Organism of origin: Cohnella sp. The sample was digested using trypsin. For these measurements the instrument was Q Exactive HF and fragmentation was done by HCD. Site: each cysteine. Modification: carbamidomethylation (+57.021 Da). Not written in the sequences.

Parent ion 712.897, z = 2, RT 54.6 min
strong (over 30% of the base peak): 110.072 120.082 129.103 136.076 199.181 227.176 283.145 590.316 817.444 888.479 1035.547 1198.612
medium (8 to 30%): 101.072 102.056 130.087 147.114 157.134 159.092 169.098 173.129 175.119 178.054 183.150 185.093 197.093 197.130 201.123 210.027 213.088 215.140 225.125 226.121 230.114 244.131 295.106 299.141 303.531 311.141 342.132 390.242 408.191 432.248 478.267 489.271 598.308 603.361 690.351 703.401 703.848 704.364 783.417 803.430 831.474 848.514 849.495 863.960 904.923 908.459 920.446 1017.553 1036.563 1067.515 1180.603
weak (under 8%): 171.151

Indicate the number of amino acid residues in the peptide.
It contains 13 residues.

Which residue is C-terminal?
K (lysine).

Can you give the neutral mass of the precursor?
1423.779 Da, found by subtracting 1.00728 from the m/z and multiplying the difference by 2.

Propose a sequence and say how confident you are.
LIYFANLTGPTSK, 0.99

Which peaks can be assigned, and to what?
Imm-F (120.082), y1-H2O (129.103), y1-NH3 (130.087), Imm-Y (136.076), y1 (147.114), int. LT-H2O (197.130), a2 (199.181), int. LT (215.140), b2 (227.176), int. YF-CO (283.145), int. YF (311.141), b3 (390.242), y4 (432.248), y5 (489.271), y6 (590.316), y7 (703.401), y8 (817.444), y9 (888.479), y10 (1035.547), y11-H2O (1180.603), y11 (1198.612)

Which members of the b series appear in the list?
b2 and b3.

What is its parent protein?
2,3-diketo-5-methylthiopentyl-1-phosphate enolase (KB449_11250, A0ABT6TFC4, Cohnella hashimotonis), residues 206 to 218.